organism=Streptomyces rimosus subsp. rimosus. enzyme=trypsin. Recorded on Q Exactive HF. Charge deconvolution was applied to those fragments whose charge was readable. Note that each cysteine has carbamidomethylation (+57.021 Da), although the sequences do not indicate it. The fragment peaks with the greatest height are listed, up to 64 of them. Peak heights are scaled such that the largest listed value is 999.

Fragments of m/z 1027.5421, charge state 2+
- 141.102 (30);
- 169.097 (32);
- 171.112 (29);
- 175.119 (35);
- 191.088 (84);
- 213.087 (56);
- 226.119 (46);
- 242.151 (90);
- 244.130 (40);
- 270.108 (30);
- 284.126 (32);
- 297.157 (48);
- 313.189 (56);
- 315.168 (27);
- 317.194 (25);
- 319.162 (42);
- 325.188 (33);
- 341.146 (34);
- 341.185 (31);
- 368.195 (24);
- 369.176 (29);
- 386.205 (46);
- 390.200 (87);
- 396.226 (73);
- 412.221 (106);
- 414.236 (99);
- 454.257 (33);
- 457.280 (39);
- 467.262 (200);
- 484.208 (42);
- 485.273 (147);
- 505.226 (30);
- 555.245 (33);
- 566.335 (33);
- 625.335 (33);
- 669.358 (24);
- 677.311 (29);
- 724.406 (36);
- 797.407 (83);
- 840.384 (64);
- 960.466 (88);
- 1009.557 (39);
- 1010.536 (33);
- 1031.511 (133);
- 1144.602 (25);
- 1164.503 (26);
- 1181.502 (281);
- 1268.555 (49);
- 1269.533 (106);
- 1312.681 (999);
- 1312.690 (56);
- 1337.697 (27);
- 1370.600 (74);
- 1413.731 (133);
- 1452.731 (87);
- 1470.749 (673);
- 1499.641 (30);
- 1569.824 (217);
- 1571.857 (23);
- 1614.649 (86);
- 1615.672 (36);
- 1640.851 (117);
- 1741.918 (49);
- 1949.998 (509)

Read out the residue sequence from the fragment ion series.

The neutral mass of the precursor (m/z 1027.5421, 2+) is 2053.070 Da.

Reading from the C-terminal end, the y series starts at water plus a proton (19.018):
y1 175.119: +156.101 = R
y3 317.194: +142.075 = maybe A + A
y4 454.257: +137.063 = H
y 797.407: +343.150 = a stretch of undetermined residues
y 960.466: +163.059 = Y
y 1031.511: +71.045 = A
y 1144.602: +113.091 = L/I
y 1312.681: +168.079 = possibly A + P
y 1413.731: +101.050 = T
y 1470.749: +57.018 = G
y 1569.824: +99.075 = V
y 1640.851: +71.027 = A
y 1741.918: +101.067 = T
From: last y ion; to: whole peptide (MH+); difference: 312.16 = a stretch of undetermined residues

For the b series, read from the N-terminus and start from a proton (1.007):
b2 171.112: +170.105 = possibly A + V, or G + L/I
b3 242.151: +71.039 = A
b4 313.189: +71.038 = A
b5 414.236: +101.047 = T
b6 485.273: +71.037 = A

These steps get as far as [170.105]AATAVGT[168.079]LAY[343.150]H[142.075]R, leaving the gaps open. L is written for L/I.

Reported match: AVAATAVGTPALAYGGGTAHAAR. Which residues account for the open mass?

170.105 = AV (calculated 170.106)
168.079 = PA (calculated 168.090)
343.150 = GGGTA (calculated 343.149)
142.075 = AA (calculated 142.074)
Whole peptide: calculated 2053.070 Da, measured 2053.070.

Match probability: 99%
Ions assigned:
* 141.102 = internal PA-CO
* 169.097 = internal PA
* 171.112 = b2
* 175.119 = y1
* 226.119 = internal AAT-H2O
* 242.151 = b3
* 244.130 = internal AAT
* 313.189 = b4
* 315.168 = internal AATA
* 317.194 = y3
* 396.226 = b5-H2O
* 414.236 = b5
* 454.257 = y4
* 457.280 = a6
* 467.262 = b6-H2O
* 485.273 = b6
* 566.335 = b7-H2O
* 724.406 = b9-H2O
* 797.407 = y9
* 960.466 = y10
* 1031.511 = y11
* 1144.602 = y12
* 1312.681 = y14
* 1413.731 = y15
* 1452.731 = y16-H2O
* 1470.749 = y16
* 1569.824 = y17
* 1640.851 = y18
* 1741.918 = y19